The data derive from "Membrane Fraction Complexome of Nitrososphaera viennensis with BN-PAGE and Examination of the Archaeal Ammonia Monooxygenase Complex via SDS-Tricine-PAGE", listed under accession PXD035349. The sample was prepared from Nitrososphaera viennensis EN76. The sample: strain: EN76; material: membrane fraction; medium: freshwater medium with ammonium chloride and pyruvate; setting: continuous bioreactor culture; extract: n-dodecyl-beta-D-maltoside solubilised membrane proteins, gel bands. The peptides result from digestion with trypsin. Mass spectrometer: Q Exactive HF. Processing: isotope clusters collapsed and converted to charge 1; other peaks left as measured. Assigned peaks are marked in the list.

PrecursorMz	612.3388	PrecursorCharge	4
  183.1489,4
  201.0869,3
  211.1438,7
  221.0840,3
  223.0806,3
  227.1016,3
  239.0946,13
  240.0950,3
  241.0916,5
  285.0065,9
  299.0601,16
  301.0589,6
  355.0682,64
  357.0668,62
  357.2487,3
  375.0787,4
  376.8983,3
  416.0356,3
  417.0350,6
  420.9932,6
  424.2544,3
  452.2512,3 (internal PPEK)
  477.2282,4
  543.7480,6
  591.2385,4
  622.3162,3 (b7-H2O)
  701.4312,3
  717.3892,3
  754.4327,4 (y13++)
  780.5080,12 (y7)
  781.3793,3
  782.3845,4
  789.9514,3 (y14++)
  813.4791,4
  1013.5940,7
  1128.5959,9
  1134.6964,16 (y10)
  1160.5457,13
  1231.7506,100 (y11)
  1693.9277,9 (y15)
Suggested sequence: GPTLAEALDAFEPPEKPIGKPLR
Est. probability: 90%
Precursor mass error: -0.3 ppm
Matched intensity: 34%
Backbone bonds with an ion: 6 of 22
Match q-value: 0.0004
Organism: Nitrososphaera viennensis
Residues whose order the peaks leave open: G1-L8, F11-E12, P14-K16, P17-R23